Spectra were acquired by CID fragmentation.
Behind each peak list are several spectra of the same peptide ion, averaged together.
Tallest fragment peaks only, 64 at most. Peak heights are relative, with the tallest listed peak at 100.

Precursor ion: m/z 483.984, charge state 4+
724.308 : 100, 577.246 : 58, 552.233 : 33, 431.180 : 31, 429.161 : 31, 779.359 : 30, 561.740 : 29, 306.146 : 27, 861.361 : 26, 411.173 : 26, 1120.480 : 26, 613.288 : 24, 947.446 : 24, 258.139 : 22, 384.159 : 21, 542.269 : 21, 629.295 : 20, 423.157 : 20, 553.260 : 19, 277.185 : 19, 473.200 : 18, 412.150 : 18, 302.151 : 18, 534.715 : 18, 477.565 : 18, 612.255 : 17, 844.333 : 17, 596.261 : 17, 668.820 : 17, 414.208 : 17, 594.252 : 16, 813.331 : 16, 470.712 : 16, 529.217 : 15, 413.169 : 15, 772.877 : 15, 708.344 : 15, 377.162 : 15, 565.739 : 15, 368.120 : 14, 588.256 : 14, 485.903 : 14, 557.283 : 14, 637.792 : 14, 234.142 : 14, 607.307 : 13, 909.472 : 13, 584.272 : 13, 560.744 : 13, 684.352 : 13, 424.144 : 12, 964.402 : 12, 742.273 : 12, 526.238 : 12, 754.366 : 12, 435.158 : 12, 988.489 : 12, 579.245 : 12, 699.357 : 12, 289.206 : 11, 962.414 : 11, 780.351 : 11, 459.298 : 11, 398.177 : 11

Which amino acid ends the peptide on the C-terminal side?
Arginine, symbol R.

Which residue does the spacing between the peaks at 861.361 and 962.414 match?
The peaks are 101.053 apart, matching threonine (T) with residue mass 101.048.

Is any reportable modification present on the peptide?
Yes. Modification entry: carbamidomethylation on C14.

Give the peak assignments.
- 577.25: y4
- 724.31: y5
- 861.36: y6
- 962.41: y7
- 1120.48: y9
- 560.74: y9++
- 596.26: y10++
- 542.27: b4
- 629.30: b5
- 844.33: y6-NH3
- 473.20: y7-NH3++
- 552.23: y9-NH3++
- 411.17: b3-H2O
- 306.15: b5-H2O++
- 414.21: int. YHL

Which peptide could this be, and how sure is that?
QYHLSIASATHFNC[Carbamidomethyl]QR 99%